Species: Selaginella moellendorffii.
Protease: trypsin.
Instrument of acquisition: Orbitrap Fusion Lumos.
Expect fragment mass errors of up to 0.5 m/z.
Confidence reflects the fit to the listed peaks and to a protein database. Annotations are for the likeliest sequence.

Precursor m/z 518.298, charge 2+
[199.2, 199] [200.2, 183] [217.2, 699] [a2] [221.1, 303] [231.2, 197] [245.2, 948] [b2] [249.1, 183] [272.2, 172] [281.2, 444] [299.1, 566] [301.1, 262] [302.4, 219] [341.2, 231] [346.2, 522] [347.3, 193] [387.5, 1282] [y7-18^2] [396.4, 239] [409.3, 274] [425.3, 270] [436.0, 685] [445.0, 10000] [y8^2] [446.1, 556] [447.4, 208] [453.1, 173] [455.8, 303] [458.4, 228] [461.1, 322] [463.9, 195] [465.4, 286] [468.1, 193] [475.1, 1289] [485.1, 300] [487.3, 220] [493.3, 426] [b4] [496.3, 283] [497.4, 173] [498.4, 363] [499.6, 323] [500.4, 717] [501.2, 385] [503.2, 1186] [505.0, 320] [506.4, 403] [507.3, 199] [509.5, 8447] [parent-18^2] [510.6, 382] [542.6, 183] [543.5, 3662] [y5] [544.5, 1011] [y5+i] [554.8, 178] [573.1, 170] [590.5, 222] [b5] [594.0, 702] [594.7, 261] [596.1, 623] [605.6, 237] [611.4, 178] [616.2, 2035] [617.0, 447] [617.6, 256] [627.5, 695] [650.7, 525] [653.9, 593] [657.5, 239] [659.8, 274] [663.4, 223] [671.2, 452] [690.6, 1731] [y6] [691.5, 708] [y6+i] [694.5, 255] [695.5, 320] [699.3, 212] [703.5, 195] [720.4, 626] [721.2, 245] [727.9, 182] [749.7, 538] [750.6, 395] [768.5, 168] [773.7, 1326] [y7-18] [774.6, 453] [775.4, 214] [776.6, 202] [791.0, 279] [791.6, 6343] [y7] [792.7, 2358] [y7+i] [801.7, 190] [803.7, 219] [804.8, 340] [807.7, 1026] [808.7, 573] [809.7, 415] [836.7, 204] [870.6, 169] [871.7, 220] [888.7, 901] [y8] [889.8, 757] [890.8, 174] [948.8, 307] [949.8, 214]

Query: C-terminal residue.
The residue is lysine (K).

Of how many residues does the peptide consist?
Peptide length = 9 residues.

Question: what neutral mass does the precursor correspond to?
Evaluating 2 × (m/z − 1.00728) gives 1034.581 Da.

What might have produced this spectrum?
  FPTFPVSIK [99%]

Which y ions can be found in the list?
y5, y6, y7 and y8.

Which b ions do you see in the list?
b2, b4 and b5.

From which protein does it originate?
Uncharacterized protein (SELMODRAFT_431630, D8TD99), residues 683 to 691 (shared; other genes: 14).